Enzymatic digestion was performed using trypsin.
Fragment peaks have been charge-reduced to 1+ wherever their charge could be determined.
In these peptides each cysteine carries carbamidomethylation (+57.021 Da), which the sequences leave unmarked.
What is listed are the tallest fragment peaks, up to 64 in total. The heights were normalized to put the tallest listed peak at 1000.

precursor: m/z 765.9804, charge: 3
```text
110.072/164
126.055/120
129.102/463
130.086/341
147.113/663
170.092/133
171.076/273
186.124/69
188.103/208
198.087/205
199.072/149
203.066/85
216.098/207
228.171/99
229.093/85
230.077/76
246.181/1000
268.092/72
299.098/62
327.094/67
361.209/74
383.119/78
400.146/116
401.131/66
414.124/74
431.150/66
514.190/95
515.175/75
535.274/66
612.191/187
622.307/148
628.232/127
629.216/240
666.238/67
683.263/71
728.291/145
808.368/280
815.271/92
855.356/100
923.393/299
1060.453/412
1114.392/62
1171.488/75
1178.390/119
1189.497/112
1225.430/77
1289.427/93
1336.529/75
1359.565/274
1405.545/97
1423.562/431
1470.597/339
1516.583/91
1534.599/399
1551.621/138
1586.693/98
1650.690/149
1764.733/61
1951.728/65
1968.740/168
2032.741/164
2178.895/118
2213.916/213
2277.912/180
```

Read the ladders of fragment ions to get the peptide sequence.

Precursor neutral mass is 2294.919 Da (m/z 765.9804, charge state 3+).

y series from the C-terminal end, starting value H2O + H+ (19.018):
y1 147.113: +128.095 = K
y2 246.181: +99.068 = V
y3 361.209: +115.028 = D
y5 535.274: +174.065 = tentatively S + S
y6 622.307: +87.033 = S
y? 808.368: +186.061 = a gap (could be W, or A + D, or E + G, in either order)
y? 923.393: +115.025 = D
y? 1060.453: +137.060 = H
y? 1189.497: +129.044 = E
y? 1336.529: +147.032 = M(+15.99)
y? 1423.562: +87.033 = S
y? 1551.621: +128.059 = Q
y? 1650.690: +99.069 = V
y? 1764.733: +114.043 = N
Taking the last y ion from MH+ leaves 531.19 = a gap of unknown composition

Putting the steps together: [gap 531.19]NVQSM(ox)EHD[gap 186.061]S[gap 174.065]DVK. This is not a full sequence.

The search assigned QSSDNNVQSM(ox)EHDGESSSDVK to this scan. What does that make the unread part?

The gap of 531.19 is QSSDN, calculated 531.193.
The gap of 186.061 is GE, calculated 186.064.
The gap of 174.065 is SS, calculated 174.064.
Peptide mass: 2294.919 Da (calculated).

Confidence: 99%
Explained peaks: y1 (147.113) | y2 (246.181) | y3 (361.209) | y5 (535.274) | y6 (622.307) | y8 (808.368) | y9 (923.393) | y10 (1060.453) | y11 (1189.497) | y12 (1336.529) | y13 (1423.562) | y14 (1551.621) | y15 (1650.690) | y16 (1764.733) | b2 (216.098) | y1-H2O (129.102) | y1-NH3 (130.086) | y2-H2O (228.171) | y11-H2O (1171.488) | y13-CH4SO (1359.565) | y13-H2O (1405.545) | y14-NH3 (1534.599) | y15-CH4SO (1586.693) | b2-H2O (198.087) | b2-NH3 (199.072) | b4-H2O (400.146) | b4-NH3 (401.131) | b5-H2O (514.190) | b5-NH3 (515.175) | b6-H2O (628.232) | b6-NH3 (629.216) | b7-NH3 (728.291) | b8-H2O (855.356) | b19-H2O (2032.741) | a2 (188.103) | internal SD (203.066) | internal NN (229.093) | internal DN (230.077) | internal SDNN (431.150) | imm H (110.072)